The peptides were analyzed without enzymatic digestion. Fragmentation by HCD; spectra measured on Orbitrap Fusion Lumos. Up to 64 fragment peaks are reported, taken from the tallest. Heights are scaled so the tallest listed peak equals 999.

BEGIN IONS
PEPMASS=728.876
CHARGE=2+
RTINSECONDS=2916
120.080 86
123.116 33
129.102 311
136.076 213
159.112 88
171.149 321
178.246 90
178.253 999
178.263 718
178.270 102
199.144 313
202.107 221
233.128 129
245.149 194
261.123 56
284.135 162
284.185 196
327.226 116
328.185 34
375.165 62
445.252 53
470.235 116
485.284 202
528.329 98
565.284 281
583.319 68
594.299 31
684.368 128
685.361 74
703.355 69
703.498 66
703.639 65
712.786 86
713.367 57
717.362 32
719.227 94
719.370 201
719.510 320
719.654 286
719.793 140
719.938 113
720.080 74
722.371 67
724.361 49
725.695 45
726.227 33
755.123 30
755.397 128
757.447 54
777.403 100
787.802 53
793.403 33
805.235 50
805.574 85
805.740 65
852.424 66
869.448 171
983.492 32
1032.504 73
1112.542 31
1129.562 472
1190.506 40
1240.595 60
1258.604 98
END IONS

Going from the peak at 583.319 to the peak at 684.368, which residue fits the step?
Gap: 101.049 | Match: threonine (T) | Residue mass: 101.048

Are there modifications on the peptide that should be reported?
No modifications to list.

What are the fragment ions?
mz,ion
284.135,y2 +HQ
470.235,y4 +SV
583.319,y5 +L
684.368,y6 +T
755.397,y7 +A
869.448,y8 +N
1032.504,y9 +Y
1129.562,y10 +P
565.284,y10++
1258.604,y11 +E
199.144,b2 +VV
328.185,b3 +E
852.424,y8-NH3
1112.542,y10-NH3
1240.595,y11-H2O
171.149,a2
375.165,internal PYN
136.076,imm Y

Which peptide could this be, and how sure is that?
VVEPYNATLSVHQ - near certain

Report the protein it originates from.
Tubulin beta-4A chain (TUBB4A, P04350), residues 179 to 191; number of other genes with the same peptide: 7.